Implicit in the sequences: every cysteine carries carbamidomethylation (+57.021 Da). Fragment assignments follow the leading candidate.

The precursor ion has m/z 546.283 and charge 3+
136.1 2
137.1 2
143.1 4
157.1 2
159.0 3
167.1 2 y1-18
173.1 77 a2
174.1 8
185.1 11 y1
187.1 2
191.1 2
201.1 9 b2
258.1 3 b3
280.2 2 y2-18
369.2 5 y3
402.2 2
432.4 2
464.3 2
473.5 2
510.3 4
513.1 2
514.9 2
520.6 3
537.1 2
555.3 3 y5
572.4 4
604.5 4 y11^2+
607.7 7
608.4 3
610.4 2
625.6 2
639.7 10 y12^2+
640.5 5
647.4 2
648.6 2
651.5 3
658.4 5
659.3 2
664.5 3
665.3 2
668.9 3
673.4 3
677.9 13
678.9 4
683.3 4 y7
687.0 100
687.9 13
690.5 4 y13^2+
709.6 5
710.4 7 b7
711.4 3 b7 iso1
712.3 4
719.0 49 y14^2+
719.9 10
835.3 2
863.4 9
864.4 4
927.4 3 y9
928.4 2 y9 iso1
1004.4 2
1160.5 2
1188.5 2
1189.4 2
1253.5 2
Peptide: SIGTANR(+10)PM(ox)GAGEALR(+10)
Conf.: 99%
Calculated monoisotopic mass: 1635.8266 Da
Species: Homo sapiens
Precursor neutral mass: 1635.827 Da

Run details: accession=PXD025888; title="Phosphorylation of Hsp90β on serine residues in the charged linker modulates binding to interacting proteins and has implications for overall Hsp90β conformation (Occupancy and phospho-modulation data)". Species of origin: Homo sapiens. Run on Orbitrap Fusion. Low-resolution MS/MS; allow 0.5 m/z on fragment masses.